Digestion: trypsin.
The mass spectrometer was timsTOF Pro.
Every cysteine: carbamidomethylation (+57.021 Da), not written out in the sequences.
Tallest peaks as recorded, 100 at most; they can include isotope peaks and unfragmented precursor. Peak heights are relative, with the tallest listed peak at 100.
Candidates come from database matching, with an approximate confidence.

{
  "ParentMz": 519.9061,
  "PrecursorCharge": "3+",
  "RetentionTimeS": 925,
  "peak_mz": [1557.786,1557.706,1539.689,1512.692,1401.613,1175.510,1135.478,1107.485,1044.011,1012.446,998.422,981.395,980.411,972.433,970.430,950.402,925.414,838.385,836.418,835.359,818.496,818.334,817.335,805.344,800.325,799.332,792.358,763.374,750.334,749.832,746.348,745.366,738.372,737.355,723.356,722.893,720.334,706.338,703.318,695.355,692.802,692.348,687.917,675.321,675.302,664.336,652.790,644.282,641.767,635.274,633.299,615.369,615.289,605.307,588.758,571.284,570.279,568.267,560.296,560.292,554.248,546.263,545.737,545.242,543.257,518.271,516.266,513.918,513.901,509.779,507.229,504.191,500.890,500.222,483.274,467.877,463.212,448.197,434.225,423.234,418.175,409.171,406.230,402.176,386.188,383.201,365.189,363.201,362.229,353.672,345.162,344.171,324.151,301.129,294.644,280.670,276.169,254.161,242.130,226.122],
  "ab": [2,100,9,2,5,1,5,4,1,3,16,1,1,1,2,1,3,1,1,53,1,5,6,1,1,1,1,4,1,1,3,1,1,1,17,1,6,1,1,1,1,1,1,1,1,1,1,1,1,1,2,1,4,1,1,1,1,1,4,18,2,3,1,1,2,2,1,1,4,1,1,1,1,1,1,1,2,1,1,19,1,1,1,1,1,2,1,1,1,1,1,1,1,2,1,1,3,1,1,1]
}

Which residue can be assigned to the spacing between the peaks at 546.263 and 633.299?
The step is 87.036; serine (S) has residue mass 87.032 and matches it.

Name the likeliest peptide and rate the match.
1. RPEYSSDYHFTR (99%)

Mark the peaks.
y2 276.169 | y3 423.234 | y4 560.292 | y5 723.356 | y6 838.385 | y7 925.414 | y7++ 463.212 | y8 1012.446 | y9 1175.510 | y11 1401.613 | y11+++ 467.877 | b2 254.161 | b3 383.201 | b4 546.263 | b5 633.299 | b6 720.334 | b7 835.359 | b8 998.422 | b9 1135.478 | y5-NH3 706.338 | y5-NH3++ 353.672 | y11-NH3++ 692.802 | b3-H2O 365.189 | b5-H2O 615.289 | b7-H2O++ 409.171 | b8-H2O 980.411 | b8-NH3 981.395 | a4 518.271 | a5 605.307 | a8 970.430 | a9 1107.485 | precursor-H2O+++ 513.901 | precursor 1557.706 | int YH 301.129 | int YHF 448.197